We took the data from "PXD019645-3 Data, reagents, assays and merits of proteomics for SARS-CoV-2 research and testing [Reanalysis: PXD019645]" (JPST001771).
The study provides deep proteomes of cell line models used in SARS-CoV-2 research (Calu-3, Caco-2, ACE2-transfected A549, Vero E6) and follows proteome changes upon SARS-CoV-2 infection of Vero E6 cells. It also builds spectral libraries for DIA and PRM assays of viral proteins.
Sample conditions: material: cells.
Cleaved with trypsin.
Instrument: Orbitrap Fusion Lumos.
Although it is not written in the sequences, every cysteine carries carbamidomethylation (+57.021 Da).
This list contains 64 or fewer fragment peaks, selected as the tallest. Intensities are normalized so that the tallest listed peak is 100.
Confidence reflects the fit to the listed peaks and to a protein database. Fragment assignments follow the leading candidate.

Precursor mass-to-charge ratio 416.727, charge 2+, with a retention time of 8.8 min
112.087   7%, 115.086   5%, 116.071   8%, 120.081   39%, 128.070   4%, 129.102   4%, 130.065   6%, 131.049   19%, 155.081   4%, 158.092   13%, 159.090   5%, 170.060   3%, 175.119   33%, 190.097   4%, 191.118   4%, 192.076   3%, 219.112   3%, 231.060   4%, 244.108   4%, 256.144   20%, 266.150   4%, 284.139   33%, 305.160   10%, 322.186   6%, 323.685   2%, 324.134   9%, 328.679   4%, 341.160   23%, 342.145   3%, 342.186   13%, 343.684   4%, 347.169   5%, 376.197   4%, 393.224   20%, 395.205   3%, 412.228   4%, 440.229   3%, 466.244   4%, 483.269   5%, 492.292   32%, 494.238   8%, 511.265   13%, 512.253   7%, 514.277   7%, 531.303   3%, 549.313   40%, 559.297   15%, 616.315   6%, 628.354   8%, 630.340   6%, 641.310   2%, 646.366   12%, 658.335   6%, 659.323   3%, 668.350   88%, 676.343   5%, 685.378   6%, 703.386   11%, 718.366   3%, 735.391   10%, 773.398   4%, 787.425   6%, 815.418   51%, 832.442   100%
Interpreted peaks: 832.442 p; 120.081 imm. F; 175.119 y_1; 492.292 y_4; 341.160 b_3; 393.224 y_3; 511.265 b_5; 158.092 y_1-NH3; 305.160 y_2-NH3; 112.087 imm. R-NH3; 630.340 a_6; 658.335 b_6; 322.186 y_2; 483.269 a_5; 159.090 imm. W; 376.197 y_3-NH3; 244.108 b_2; 440.229 b_4
Candidate sequences:
* GWPVAFR 0.70
* WGPVAFR 0.25
These differ by one swap of neighbours.
Measured neutral mass: 831.439 Da